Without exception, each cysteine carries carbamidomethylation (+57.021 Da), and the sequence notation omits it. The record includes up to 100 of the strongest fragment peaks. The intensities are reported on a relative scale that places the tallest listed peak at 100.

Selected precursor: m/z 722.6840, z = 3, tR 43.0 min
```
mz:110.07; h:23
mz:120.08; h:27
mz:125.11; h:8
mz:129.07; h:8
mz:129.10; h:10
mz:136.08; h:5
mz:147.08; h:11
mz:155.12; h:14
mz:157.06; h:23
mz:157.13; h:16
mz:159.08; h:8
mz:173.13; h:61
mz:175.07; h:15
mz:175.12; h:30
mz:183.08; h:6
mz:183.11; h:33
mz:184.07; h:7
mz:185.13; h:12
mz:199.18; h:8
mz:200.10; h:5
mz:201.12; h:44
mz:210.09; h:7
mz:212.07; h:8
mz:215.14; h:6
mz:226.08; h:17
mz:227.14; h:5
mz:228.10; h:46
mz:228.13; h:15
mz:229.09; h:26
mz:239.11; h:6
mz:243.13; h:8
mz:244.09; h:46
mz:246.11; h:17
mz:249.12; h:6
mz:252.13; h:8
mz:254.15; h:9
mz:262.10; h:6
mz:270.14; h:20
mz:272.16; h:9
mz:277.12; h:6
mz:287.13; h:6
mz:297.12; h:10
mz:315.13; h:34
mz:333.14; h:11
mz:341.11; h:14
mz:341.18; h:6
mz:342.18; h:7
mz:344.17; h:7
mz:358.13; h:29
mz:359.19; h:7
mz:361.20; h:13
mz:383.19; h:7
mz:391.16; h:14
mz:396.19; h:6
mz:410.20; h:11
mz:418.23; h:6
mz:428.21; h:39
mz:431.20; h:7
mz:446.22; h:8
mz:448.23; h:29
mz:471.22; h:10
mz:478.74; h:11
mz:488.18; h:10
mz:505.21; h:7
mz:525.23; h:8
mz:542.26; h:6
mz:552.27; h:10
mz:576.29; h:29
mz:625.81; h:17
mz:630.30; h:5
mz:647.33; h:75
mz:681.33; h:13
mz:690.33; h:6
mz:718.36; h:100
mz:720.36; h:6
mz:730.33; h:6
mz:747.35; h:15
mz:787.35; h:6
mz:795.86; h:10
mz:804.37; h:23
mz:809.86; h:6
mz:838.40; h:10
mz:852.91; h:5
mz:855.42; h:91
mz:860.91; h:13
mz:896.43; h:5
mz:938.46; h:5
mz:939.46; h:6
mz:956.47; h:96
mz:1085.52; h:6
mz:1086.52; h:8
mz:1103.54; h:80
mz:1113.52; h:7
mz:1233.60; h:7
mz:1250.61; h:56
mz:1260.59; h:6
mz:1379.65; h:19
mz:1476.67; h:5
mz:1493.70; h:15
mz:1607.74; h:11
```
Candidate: LSSSALNNEFFTHAAQSWR, 0.99
Molecular formula: C96H140N28O30
Neutral mass: 2165.030 Da
Fragment ions:
y1 175.12
y2 361.20
y3 448.23
y4 576.29
y5 647.33
y6 718.36
y7 855.42
y7^2 428.21
y8 956.47
y8^2 478.74
y9 1103.54
y9^2 552.27
y10 1250.61
y10^2 625.81
y11 1379.65
y11^2 690.33
y12^2 747.35
y13 1607.74
y13^2 804.37
y14^2 860.91
y15^2 896.43
b2 201.12
b5 446.22
y2-NH3 344.17
y3-NH3 431.20
y5-NH3 630.30
y7-NH3 838.40
y8-H2O 938.46
y9-H2O 1085.52
y9-NH3 1086.52
y11-H2O^2 681.33
y12-NH3 1476.67
y13-NH3^2 795.86
b2-H2O 183.11
b3-H2O 270.14
a2 173.13
a5 418.23
internal-SS-CO 147.08
internal-SS-H2O 157.06
internal-AL-CO 157.13
internal-SA 159.08
internal-SS 175.07
internal-AL 185.13
internal-AQ 200.10
internal-NE-H2O 226.08
internal-SSA-H2O 228.10
internal-LN 228.13
internal-NN 229.09
internal-TH 239.11
internal-NE 244.09
internal-SSA 246.11
internal-FT 249.12
internal-SAL-H2O 254.15
internal-SSS 262.10
internal-SAL 272.16
internal-EF 277.12
internal-AQS 287.13
internal-SSSA 333.14
internal-LNN 342.18
internal-NNE 358.13
internal-SSAL 359.19
internal-NEF 391.16
internal-FFT 396.19
internal-LNNE 471.22
internal-NNEF 505.21
internal-EFFT 525.23
H immonium 110.07
F immonium 120.08

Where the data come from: Conditions of this sample: run type: standard. Fragmentation = HCD. No biological sample was used; the peptides were synthesised.